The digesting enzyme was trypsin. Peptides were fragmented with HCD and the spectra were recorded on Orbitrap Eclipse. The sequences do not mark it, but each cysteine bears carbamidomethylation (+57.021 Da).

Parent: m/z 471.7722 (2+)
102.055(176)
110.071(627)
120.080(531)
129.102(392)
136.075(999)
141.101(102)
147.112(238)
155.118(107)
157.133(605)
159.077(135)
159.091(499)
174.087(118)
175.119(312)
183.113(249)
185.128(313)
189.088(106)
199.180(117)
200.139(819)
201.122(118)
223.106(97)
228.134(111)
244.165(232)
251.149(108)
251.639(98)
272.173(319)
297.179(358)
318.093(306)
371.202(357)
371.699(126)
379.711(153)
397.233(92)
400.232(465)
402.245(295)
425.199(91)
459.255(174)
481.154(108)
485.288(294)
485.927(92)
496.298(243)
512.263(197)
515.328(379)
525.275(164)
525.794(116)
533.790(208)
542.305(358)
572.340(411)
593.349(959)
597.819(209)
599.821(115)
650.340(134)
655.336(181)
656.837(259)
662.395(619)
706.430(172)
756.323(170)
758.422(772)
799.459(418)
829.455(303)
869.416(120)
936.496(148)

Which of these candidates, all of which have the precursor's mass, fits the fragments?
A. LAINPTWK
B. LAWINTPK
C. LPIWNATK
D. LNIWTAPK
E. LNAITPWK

Answer: B, LAWINTPK.

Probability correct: 99%
Annotated peaks: {"y6": 758.422, "a2": 157.133, "W immonium": 159.091, "y5": 572.340, "y1-H2O": 129.102, "b3": 371.202, "b2": 185.128, "y7": 829.455, "y1": 147.112, "y2": 244.165, "y4": 459.255, "y6++": 379.711}